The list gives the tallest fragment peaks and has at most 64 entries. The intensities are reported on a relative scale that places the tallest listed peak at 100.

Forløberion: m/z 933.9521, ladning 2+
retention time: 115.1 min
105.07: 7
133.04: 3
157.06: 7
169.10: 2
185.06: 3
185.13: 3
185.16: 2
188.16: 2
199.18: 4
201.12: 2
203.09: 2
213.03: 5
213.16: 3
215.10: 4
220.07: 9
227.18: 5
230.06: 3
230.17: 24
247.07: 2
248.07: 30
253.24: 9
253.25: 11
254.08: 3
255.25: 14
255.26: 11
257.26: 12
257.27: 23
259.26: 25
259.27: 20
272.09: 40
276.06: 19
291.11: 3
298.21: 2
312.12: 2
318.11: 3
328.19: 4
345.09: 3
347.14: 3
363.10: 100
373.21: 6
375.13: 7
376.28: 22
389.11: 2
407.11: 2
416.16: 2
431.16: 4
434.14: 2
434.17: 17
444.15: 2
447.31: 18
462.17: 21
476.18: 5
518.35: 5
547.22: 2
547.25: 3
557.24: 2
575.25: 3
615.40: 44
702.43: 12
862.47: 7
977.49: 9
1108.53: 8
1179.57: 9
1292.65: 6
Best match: SC[Carbamidomethyl]DVILAMDC[Carbamidomethyl]SPAAK[TMT6plex]
Chance of being right: 99%
Mods: carbamidomethylation on C2, carbamidomethylation on C10 and a TMT 6/10/11-plex tag on K15
Formula: C74[13C]4H132N19[15N]O26S3
Precursor mass error: +0.4 ppm
Explained intensity: 66%
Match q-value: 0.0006
Protein match: Vitellogenin (MGAL_10B083961, A0A8B6F3S5)
Residues: 2280-2294
Ions assigned: 133.04 imm. C(cam), 169.10 internal PA, 185.13 internal LA, 185.16 internal VI-CO, 199.18 internal IL-CO, 203.09 internal AM, 213.16 internal VI, 215.10 internal DV, 220.07 a2, 227.18 internal IL, 230.06 b2-H2O, 230.17 whole tag, 247.07 internal MD, 248.07 b2, 276.06 internal C[Carbamidomethyl]D, 298.21 internal ILA, 318.11 internal AMD, 328.19 internal DVI, 345.09 b3-H2O, 363.10 b3, 375.13 internal C[Carbamidomethyl]DV, 376.28 y1, 407.11 internal MDC[Carbamidomethyl], 416.16 internal C[Carbamidomethyl]SPA, 434.17 a4, 444.15 b4-H2O, 447.31 y2, 462.17 b4, 518.35 y3, 547.25 a5, 557.24 b5-H2O, 575.25 b5, 615.40 y4, 702.43 y5, 862.47 y6, 977.49 y7, 1108.53 y8, 1179.57 y9, 1292.65 y10

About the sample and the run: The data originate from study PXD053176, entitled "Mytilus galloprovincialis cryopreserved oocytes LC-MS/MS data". Biological source: Mytilus galloprovincialis. Recorded for this sample: material: oocytes; multiplexed conditions: seawater control, DMSO 1.5 M, ethylene glycol 1.5 M, each cryoprotectant with flash freezing or monitored slow freezing; fraction: 3. Proteins were digested with trypsin. MS used: LTQ Orbitrap Elite.